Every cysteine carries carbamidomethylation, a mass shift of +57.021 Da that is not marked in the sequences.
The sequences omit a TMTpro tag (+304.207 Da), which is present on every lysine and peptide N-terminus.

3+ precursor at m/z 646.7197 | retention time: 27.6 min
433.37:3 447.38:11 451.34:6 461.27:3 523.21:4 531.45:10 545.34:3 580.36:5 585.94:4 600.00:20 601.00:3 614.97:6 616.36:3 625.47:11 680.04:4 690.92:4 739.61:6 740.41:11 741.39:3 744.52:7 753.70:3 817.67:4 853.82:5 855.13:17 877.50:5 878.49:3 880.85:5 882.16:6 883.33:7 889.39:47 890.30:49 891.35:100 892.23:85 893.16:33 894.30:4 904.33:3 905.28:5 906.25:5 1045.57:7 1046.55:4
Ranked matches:
1) GVKPAHCEK (confidence 0.99)
Molecular formula: C67[13C]21H147N17[15N]6O22S; Monoisotopic mass: 1937.1338 Da; Bond coverage: 6 of 8; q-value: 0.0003; Protein's organism: Homo sapiens; Residues whose order the peaks leave open: G1-V2, P4-A5
Peak annotations:
  447.38 b3^2
  451.34 y1
  461.27 b2
  531.45 b5^2
  580.36 y2
  600.00 b6^2
  680.04 b7^2
  739.61 y7^2
  740.41 y3
  741.39 y3 13C
  744.52 b8^2
  877.50 y4
  878.49 y4 13C
  1045.57 y6
  1046.55 y6 13C

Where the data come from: The origin of the sample is Homo sapiens. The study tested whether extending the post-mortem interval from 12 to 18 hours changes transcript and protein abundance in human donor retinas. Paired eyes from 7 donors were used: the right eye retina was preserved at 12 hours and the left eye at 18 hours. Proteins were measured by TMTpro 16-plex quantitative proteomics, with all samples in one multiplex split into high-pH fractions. Digest: trypsin. The mass spectrometer used was Orbitrap Eclipse, with CID as the fragmentation method. Expect fragment mass errors of up to 0.5 m/z.